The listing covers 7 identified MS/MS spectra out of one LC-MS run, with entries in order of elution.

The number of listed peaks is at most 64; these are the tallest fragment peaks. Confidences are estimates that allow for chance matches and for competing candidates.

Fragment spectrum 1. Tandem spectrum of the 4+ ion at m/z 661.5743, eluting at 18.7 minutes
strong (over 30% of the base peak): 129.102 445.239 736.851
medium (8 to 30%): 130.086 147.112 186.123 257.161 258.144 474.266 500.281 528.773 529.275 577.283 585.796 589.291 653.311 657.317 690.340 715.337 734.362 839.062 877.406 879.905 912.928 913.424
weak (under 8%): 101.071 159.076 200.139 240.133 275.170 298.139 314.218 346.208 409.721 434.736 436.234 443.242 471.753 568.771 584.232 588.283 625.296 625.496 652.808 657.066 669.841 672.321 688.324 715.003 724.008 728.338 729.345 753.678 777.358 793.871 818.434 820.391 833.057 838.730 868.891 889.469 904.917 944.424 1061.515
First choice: KGKADAGKEGNNPAENGDAKTDQAQK as its M+1 isotope
ID confidence: highly likely, 90%
Could also be: none in contention
Calculated monoisotopic mass: 2641.2692 Da; Residues whose order the peaks leave open: A4-D5, A6-G7, K8-E9, G17-D18
Peak assignments: y1 = 147.112; y2 = 275.170; y3 = 346.208; y4 = 474.266; y5 = 589.291; y6 = 690.340; y7 = 818.434; y7++ = 409.721; y8 = 889.469; y8++ = 445.239; y10 = 1061.515; y11++ = 588.283; y12++ = 652.808; y13++ = 688.324; y14++ = 736.851; y15++ = 793.871; y19+++ = 672.321; y21+++ = 715.003; y25+++ = 838.730; b2 = 186.123; b3 = 314.218; b5 = 500.281; b9++ = 443.242; b10++ = 471.753; b11++ = 528.773; b12++ = 585.796; b14++ = 669.841; b15++ = 734.362; b18++ = 877.406; b19++ = 912.928; y1-H2O = 129.102; y1-NH3 = 130.086; y2-H2O = 257.161; y2-NH3 = 258.144; y8-H2O++ = 436.234; y14-NH3++ = 728.338; b12-NH3++ = 577.283; b18-NH3++ = 868.891; prec-NH3++++ = 657.066; int(KA) = 200.139; int(PAE) = 298.139; int(PAENGD) = 584.232; Imm-Q = 101.071; b11++ iso1 = 529.275; y12++ iso1 = 653.311; prec-NH3++++ iso1 = 657.317; y21+++ iso1 = 715.337; y25+++ iso1 = 839.062; b19++ iso1 = 913.424

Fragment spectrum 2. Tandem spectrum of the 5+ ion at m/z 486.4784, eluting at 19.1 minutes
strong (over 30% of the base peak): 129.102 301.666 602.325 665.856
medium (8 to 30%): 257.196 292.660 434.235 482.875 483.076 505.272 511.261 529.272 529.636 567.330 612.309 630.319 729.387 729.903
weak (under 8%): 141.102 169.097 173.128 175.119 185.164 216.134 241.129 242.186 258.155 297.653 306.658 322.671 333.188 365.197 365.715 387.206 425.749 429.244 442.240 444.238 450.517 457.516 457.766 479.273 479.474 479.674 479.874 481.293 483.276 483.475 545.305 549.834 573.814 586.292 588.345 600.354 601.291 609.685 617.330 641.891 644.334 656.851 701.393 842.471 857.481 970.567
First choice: TRPSSTVIKKPSGGSSKKPATSAR
ID confidence: almost certain, 99%
Could also be: none in contention
Calculated monoisotopic mass: 2427.3558 Da; Residues whose order the peaks leave open: T1-R2, P3-S4, G14-K17, S22-A23
Peak assignments: y1 = 175.119; y3 = 333.188; y4 = 434.235; y5 = 505.272; y6 = 602.325; y6++ = 301.666; y7++ = 365.715; y11++ = 545.305; y12++ = 573.814; y13++ = 617.330; y14++ = 665.856; y14+++ = 444.238; y15++ = 729.903; y16+++ = 529.636; y17+++ = 567.330; y18+++ = 600.354; b2 = 258.155; b4 = 442.240; b5 = 529.272; b6 = 630.319; b7 = 729.387; b7++ = 365.197; b8 = 842.471; b9 = 970.567; b10++ = 549.834; b18+++ = 609.685; y6-H2O++ = 292.660; y14-H2O++ = 656.851; b2-NH3 = 241.129; b5-H2O = 511.261; b6-H2O = 612.309; b6-H2O++ = 306.658; a7 = 701.393; prec-H2O^5 = 482.875; prec-NH3^5 = 483.076; int(PA-CO) = 141.102; int(PA) = 169.097; int(SK) = 216.134; int(IK) = 242.186; int(KK) = 257.196; prec-NH3^5 iso1 = 483.276; prec-NH3^5 iso2 = 483.475

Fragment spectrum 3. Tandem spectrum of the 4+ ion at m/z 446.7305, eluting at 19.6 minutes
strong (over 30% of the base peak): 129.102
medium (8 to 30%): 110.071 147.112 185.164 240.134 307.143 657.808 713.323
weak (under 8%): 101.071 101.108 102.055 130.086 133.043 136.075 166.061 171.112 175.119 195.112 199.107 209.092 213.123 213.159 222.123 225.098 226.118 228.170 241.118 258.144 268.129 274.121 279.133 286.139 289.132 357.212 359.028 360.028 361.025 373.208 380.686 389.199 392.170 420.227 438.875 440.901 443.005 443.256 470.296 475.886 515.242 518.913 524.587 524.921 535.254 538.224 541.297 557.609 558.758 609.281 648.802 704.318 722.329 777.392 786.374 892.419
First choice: IVKEPTSHDNKDIC(cam)K
ID confidence: almost certain, 99%
Could also be: none in contention
Calculated monoisotopic mass: 1782.8934 Da; Residues whose order the peaks leave open: N10-K11
Peak assignments: y1 = 147.112; y2 = 307.143; y3 = 420.227; y4 = 535.254; y4++ = 268.129; y6 = 777.392; y6++ = 389.199; y7 = 892.419; y8++ = 515.242; y9++ = 558.758; y10++ = 609.281; y11++ = 657.808; y11+++ = 438.875; y12++ = 722.329; y13++ = 786.374; y13+++ = 524.587; y14+++ = 557.609; b2 = 213.159; b4 = 470.296; y1-H2O = 129.102; y1-NH3 = 130.086; y2-H2O = 289.132; y6-NH3++ = 380.686; y11-H2O++ = 648.802; y12-H2O++ = 713.323; a2 = 185.164; int(PT-CO) = 171.112; int(PT) = 199.107; int(SH) = 225.098; int(VK) = 228.170; int(KE-H2O) = 240.134; int(KE) = 258.144; int(IC(cam)) = 274.121; int(PTS) = 286.139; int(VKE) = 357.212; int(PTSHD) = 538.224; Imm-K = 101.108; Imm-E = 102.055; Imm-H = 110.071; Imm-C(cam) = 133.043; y13+++ iso1 = 524.921

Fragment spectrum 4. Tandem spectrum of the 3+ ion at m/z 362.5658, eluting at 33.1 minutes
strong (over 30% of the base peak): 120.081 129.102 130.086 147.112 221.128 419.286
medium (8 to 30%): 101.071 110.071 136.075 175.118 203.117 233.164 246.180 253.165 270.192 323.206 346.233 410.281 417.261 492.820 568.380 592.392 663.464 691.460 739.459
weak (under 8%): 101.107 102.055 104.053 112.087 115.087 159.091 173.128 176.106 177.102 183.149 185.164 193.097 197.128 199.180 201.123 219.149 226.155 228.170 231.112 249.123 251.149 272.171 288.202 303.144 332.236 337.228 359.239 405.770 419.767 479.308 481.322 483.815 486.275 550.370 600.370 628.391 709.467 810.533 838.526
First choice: TFLRPPKVK
ID confidence: almost certain, 99%
Could also be: none in contention
Calculated monoisotopic mass: 1084.6757 Da; Residues whose order the peaks leave open: L3-R4, P5-K7
Peak assignments: y1 = 147.112; y2 = 246.180; y5 = 568.380; y7++ = 419.286; y8++ = 492.820; b2 = 249.123; y1-H2O = 129.102; y1-NH3 = 130.086; y2-H2O = 228.170; b2-H2O = 231.112; a2 = 221.128; int(PK) = 226.155; int(LR) = 270.192; int(PPK) = 323.206; int(FLR) = 417.261; int(RPPK) = 479.308; Imm-K = 101.107; Imm-R-NH3 = 112.087; Imm-F = 120.081

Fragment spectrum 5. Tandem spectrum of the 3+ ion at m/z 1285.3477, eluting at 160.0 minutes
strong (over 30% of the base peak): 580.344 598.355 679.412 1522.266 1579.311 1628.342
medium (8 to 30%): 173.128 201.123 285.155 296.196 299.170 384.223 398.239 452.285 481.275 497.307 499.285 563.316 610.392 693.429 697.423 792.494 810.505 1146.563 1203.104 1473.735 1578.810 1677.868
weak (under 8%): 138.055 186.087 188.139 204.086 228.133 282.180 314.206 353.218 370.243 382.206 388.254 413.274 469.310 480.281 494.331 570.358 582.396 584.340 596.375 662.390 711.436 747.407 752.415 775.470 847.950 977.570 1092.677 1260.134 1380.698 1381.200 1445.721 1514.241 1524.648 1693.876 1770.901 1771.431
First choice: TVLGQVVLPGEELLLPEQEDAEGPGGAVERPLSLNAR as its M+1 isotope
ID confidence: highly likely, 90%
Could also be: none in contention
Calculated monoisotopic mass: 3852.0269 Da; Residues whose order the peaks leave open: T1-V2, G4-Q5, G10-E11, E12-L14, P16-D20, A21-E22, G23-R37
Peak assignments: y15++ = 747.407; y17 = 1693.876; y22++ = 1146.563; y23++ = 1203.104; y26++ = 1380.698; y28++ = 1473.735; y29++ = 1522.266; y30++ = 1578.810; y31++ = 1628.342; y32++ = 1677.868; b2 = 201.123; b3 = 314.206; b5 = 499.285; b6 = 598.355; b7 = 697.423; b8 = 810.505; b3-H2O = 296.196; b4-H2O = 353.218; b5-H2O = 481.275; b6-H2O = 580.344; b7-H2O = 679.412; b8-H2O = 792.494; a2 = 173.128; a6 = 570.358; int(GQ) = 186.087; int(QV) = 228.133; int(GQV) = 285.155; int(LGQ) = 299.170; int(PGGAV) = 382.206; int(GQVV) = 384.223; int(VLGQ) = 398.239; y26++ iso1 = 1381.200; y30++ iso1 = 1579.311

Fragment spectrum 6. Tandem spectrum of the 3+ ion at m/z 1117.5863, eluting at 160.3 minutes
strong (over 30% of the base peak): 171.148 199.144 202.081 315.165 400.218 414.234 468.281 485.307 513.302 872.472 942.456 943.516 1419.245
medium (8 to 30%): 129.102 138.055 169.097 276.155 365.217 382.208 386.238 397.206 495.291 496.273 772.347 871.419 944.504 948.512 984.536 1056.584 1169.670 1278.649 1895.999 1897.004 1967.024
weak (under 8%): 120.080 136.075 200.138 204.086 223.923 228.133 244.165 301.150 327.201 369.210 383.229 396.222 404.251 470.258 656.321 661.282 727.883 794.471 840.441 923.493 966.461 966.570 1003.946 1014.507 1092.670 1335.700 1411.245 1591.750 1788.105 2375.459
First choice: VVSNLPAITMEEVAPVSVSDAALLAPEEIKEK as its M+1 isotope
ID confidence: highly likely, 90%
Could also be: none in contention
Calculated monoisotopic mass: 3348.7738 Da; Residues whose order the peaks leave open: S3-N4, P6-I8, T9-A14, P15-A22, P26-I29, E31-K32
Peak assignments: y2 = 276.155; y3 = 404.251; y7 = 872.472; y8 = 943.516; y9 = 1056.584; y10 = 1169.670; y18 = 1895.999; y18++ = 948.512; y24++ = 1278.649; y27++ = 1419.245; b2 = 199.144; b4 = 400.218; b5 = 513.302; b8 = 794.471; y1-H2O = 129.102; y3-H2O = 386.238; b4-H2O = 382.208; b5-H2O = 495.291; b5-NH3 = 496.273; a2 = 171.148; a5 = 485.307; int(PA) = 169.097; int(NL-CO) = 200.138; int(SN) = 202.081; int(NL) = 228.133; int(VSN) = 301.150; int(SNL) = 315.165; int(PAIT) = 383.229; int(NLPA) = 396.222; int(EVAP) = 397.206; int(VSNL) = 414.234; int(PVSVS) = 470.258; y18 iso1 = 1897.004

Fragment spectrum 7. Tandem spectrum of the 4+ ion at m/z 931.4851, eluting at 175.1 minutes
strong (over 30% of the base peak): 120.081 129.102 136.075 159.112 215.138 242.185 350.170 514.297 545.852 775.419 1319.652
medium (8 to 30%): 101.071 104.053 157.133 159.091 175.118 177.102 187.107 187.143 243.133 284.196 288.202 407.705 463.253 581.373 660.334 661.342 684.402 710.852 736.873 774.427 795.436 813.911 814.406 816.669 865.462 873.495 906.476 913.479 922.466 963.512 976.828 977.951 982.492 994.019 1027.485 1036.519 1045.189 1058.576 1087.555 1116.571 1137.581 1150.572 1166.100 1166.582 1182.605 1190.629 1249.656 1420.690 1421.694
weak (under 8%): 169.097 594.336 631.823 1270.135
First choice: SVYIKGFPTDATLDDIKEWLEDKGQVLNIQMR
ID confidence: highly likely, 90%
Could also be: none in contention
Calculated monoisotopic mass: 3721.9025 Da; Residues whose order the peaks leave open: S1-V2, K5-F7, P8-I16, K17-E18, W19-K23, G24-Q25, N28-M31
Peak assignments: y1 = 175.118; y5 = 661.342; y6 = 774.427; y7 = 873.495; y9 = 1058.576; y14++ = 865.462; y16++ = 994.019; y25+++ = 976.828; y28+++ = 1087.555; b2 = 187.107; b3 = 350.170; b4 = 463.253; b7 = 795.436; b2-H2O = 169.097; b12-H2O++ = 631.823; a2 = 159.112; Imm-Q = 101.071; Imm-M = 104.053; Imm-F = 120.081; Imm-Y = 136.075; Imm-W = 159.091

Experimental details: The sample was taken from Homo sapiens. Proteolytic enzyme: trypsin. The technique used to fragment the peptides was HCD.